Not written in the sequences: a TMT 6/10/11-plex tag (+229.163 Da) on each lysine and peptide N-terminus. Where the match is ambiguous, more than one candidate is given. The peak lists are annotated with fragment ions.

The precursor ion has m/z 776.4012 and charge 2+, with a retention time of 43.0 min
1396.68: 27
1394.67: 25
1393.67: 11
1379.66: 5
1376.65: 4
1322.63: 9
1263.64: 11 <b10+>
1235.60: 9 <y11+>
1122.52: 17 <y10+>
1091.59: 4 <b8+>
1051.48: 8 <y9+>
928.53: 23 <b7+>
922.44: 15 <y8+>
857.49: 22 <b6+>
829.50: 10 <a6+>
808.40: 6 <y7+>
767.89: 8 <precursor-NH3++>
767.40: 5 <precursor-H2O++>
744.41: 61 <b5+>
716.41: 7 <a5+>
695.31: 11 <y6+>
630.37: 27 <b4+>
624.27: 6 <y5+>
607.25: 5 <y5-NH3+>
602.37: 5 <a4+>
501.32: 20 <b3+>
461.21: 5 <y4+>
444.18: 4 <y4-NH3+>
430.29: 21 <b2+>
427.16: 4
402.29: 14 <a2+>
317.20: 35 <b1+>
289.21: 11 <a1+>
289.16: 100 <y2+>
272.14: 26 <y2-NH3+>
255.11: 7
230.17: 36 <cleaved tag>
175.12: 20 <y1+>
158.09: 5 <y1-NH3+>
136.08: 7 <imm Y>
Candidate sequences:
1. SIAENIAYGDNR [very high]
Modified residues: only the fixed ones | Molecular formula: C63[13C]4H107N18[15N]O23 | Precursor mass error: -0.9 ppm | Intensity explained: 86% | Cleavages seen: 10 of 11 | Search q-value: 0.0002 | Protein match: Multidrug resistance protein homolog 65 (Mdr65, Q00748) | Neutral mass: 1550.788 Da

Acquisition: The sample material stems from Drosophila melanogaster. Experimental condition: run type: fraction series; strain: w1118; material: thorax (skeletal muscle), male; mixed conditions: age 1 week and 8 weeks; fraction: 13. Digestion of the proteins employed trypsin. The spectra come from Orbitrap Fusion, and fragmentation was by HCD.